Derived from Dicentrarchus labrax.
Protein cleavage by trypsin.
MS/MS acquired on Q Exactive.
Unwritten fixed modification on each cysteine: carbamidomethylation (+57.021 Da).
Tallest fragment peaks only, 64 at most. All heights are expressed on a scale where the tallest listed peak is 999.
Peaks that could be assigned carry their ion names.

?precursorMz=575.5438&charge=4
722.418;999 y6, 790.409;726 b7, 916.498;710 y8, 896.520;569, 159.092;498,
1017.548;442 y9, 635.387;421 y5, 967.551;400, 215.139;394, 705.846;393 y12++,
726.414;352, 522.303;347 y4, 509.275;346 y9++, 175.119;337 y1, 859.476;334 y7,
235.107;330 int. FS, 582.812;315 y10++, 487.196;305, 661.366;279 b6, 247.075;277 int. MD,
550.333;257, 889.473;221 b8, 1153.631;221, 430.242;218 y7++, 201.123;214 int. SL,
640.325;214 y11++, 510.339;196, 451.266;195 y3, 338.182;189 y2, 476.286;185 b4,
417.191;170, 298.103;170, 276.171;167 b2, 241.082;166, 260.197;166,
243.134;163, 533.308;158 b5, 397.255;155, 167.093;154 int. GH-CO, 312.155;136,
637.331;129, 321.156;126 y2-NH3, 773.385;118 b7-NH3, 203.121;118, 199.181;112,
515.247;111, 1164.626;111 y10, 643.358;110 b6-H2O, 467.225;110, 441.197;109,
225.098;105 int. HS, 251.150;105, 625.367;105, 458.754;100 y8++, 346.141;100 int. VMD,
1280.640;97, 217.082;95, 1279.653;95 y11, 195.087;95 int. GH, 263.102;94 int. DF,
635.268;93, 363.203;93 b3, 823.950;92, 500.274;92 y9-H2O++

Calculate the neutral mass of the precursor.
2298.146 Da, where the mass equals 4 times (m/z − 1.00728).

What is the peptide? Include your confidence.
KFSLGQEVMDFTGHSLALYR (99%)
Probable second peptide in the scan: LEDTLWAGLTDLHIK [z=3] - b2 243.134, y2 260.197, y3 397.255, y4 510.339, y5 625.367, y6 726.414, y8 896.520, y9 967.551, y10 1153.631